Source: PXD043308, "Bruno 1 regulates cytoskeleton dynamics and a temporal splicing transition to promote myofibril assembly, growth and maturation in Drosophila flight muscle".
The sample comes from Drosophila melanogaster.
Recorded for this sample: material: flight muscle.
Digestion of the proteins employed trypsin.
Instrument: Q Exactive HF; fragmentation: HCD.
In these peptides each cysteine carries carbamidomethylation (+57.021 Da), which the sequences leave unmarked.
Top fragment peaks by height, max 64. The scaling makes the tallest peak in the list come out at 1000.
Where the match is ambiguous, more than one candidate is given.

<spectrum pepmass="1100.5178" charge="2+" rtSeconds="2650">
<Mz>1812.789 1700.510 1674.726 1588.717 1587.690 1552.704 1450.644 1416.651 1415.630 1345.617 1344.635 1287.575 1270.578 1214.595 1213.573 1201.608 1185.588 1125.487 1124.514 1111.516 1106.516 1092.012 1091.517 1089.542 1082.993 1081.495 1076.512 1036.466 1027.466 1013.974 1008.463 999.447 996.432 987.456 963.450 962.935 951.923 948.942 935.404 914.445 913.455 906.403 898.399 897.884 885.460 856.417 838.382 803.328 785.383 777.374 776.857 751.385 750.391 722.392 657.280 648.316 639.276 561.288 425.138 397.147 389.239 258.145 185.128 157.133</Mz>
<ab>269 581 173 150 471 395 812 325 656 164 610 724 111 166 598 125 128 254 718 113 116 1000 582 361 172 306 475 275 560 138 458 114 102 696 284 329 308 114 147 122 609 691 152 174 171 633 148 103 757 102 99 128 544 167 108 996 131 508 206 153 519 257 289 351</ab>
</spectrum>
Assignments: 389.24 y3 +LEK | 561.29 y5 +GD | 648.32 y6 +S | 785.38 y7 +H | 856.42 y8 +A | 987.46 y9 +M | 1124.51 y10 +H | 1287.58 y11 +Y | 1450.64 y12 +Y | 1587.69 y13 +H | 1674.73 y14 +S | 951.92 y16++ +NN | 1008.46 y17++ +L | 185.13 b2 +AL | 750.39 b7 | 913.46 b8 +Y | 1076.51 b9 +Y | 1213.57 b10 +H | 1344.64 b11 +M | 1415.63 b12 +A | 1552.70 b13 +H | 776.86 b13++ | 906.40 b16++ +SGD | 962.94 b17++ +L | 1027.47 b18++ +E | 258.15 y2-H2O | 1106.52 y10-H2O | 999.45 y17-H2O++ | 897.88 b16-NH3++ | 157.13 a2 | 722.39 a7 | 885.46 a8 | 1091.52 prec-H2O++ | 1092.01 prec-NH3++ | 397.15 internal-HSGD
Leading candidate: ALLNNSHYYHMAHSGDLEK
Estimated confidence: secure
Calculated mass: 2199.0167 Da
Error: +2.0 ppm
Explained intensity: 75%
Cleavages seen: 15 of 18
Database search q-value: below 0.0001
Organism: Drosophila melanogaster
Precursor neutral mass: 2199.021 Da
Residues the ladder does not order: A1-L2, G15-D16